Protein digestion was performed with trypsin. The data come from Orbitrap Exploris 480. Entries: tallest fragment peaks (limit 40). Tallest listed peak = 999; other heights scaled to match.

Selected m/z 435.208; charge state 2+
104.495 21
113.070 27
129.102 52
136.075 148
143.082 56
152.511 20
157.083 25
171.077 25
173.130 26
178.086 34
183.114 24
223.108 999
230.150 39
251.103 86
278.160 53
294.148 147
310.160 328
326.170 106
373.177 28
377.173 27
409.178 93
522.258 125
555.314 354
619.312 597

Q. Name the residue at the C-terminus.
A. That is lysine (K).

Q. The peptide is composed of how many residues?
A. It contains 7 residues.

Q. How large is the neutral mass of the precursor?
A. Using (m/z − 1.00728) × 2, the mass is 868.401 Da.

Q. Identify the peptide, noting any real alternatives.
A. SYPLDM[+15.9949]K
Confidence in the match: 98%

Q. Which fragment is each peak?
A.
y2+ 294.148
y3+ 409.178
y4+ 522.258
y5+ 619.312
y5++ 310.160
b2+ 251.103
y1-H2O+ 129.102
y2-CH4SO+ 230.150
y5-CH4SO+ 555.314
y5-CH4SO++ 278.160
a2+ 223.108
internal PLD 326.170
Imm-Y 136.075

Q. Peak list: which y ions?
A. y2, y3, y4 and y5.

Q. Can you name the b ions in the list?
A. b2.